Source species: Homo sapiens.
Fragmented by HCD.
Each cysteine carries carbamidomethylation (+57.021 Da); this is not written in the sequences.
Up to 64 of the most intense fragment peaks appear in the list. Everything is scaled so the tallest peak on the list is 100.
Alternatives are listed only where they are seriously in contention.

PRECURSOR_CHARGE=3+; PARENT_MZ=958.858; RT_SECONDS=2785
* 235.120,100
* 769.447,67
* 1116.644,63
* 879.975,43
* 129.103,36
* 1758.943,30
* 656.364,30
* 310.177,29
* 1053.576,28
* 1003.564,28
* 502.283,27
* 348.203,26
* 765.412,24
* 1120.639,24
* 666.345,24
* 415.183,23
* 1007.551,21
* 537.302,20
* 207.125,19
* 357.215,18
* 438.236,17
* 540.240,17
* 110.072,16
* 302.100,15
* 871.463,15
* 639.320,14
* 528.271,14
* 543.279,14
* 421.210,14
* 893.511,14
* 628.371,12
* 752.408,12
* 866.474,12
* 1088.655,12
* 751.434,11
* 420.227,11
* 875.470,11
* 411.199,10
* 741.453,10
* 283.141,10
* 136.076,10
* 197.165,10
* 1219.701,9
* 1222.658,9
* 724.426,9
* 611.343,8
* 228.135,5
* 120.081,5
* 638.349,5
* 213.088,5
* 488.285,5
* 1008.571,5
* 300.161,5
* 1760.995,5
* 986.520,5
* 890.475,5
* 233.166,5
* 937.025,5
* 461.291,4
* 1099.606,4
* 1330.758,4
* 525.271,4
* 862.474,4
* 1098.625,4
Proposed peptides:
- KLDGEIIPHIPANQEVLNKVEVQYK 0.90
PTMs: none
Chemical formula: C130H212N34O39
Bond coverage: 15 of 24
Source protein: Adenylosuccinate synthetase isozyme 2 (ADSS2, P30520)
Position in protein: 379-403
Taxon: Homo sapiens
Neutral mass: 2873.552 Da
Fragment matches: 110.072 is immonium H, 129.103 is y1-H2O, 136.076 is immonium Y, 207.125 is int PH-CO, 228.135 is int LN, 235.120 is int PH, 283.141 is int PAN, 302.100 is int DGE, 310.177 is y2, 348.203 is int IPH, 357.215 is b3, 411.199 is int PANQ, 415.183 is int LDGE, 420.227 is y3-H2O, 421.210 is y3-NH3, 438.236 is y3, 461.291 is int IIPH, 502.283 is b9 2+, 525.271 is b5-H2O, 537.302 is y4, 540.240 is int PANQE, 543.279 is b5, 628.371 is a6, 638.349 is b6-H2O, 656.364 is b6, 666.345 is y5, 741.453 is a7, 751.434 is b7-H2O, 765.412 is y6, 769.447 is b7, 871.463 is y15-NH3 2+, 879.975 is y15 2+, 893.511 is y7, 1003.564 is b9, 1007.551 is y8, 1053.576 is y18 2+, 1088.655 is a10, 1098.625 is b10-H2O, 1116.644 is b10, 1120.639 is y9, 1219.701 is y10, 1222.658 is y21-NH3 2+, 1758.943 is y15